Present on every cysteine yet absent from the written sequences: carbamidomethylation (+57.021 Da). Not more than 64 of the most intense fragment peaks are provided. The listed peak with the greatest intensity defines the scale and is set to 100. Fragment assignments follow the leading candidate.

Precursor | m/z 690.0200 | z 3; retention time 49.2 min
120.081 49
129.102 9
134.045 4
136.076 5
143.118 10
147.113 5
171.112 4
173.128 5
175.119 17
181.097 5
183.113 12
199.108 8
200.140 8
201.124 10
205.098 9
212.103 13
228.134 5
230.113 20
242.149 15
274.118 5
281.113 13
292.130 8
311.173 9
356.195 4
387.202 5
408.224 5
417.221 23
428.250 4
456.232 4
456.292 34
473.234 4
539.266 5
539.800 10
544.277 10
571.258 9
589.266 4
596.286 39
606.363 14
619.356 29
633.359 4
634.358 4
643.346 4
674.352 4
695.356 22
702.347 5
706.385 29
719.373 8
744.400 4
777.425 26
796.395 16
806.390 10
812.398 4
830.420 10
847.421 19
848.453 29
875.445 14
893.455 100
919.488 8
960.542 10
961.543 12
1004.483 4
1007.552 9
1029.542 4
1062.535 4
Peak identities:
- 120.081: immonium F
- 129.102: y1-H2O
- 147.113: y1
- 171.112: int PT-CO
- 173.128: int SL-CO
- 181.097: int PT-H2O
- 183.113: int SL-H2O
- 199.108: int PT
- 200.140: int NL-CO
- 201.124: int SL
- 205.098: b2
- 212.103: int TQ-H2O
- 228.134: int NL
- 230.113: int TQ
- 242.149: int LQ
- 274.118: b3-H2O
- 292.130: b3
- 356.195: int NLQ
- 387.202: b4-H2O
- 408.224: y3
- 428.250: int LSNL
- 539.266: y4
- 589.266: b6-NH3
- 596.286: y5
- 695.356: y6
- 702.347: b7-NH3
- 719.373: b7
- 875.445: y8-H2O
- 893.455: y8
- 1004.483: y9-NH3
- 1029.542: b10-H2O
Best candidate: FGSLSNLQVTQPTVGMNFK
Estimated confidence: 99%
Mods: none; Chemical formula: C92H146N24O28S; Theoretical neutral mass: 2067.0459 Da; Backbone bonds with an ion: 9 of 18; Taxon: Homo sapiens; Neutral mass: 2067.038 Da; Order not fixed by the main ion series: F1-G2, L4-L7, Q8-Q11, P12-T13, N17-F18

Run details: Organism(s): Homo sapiens. Dissociation method: HCD.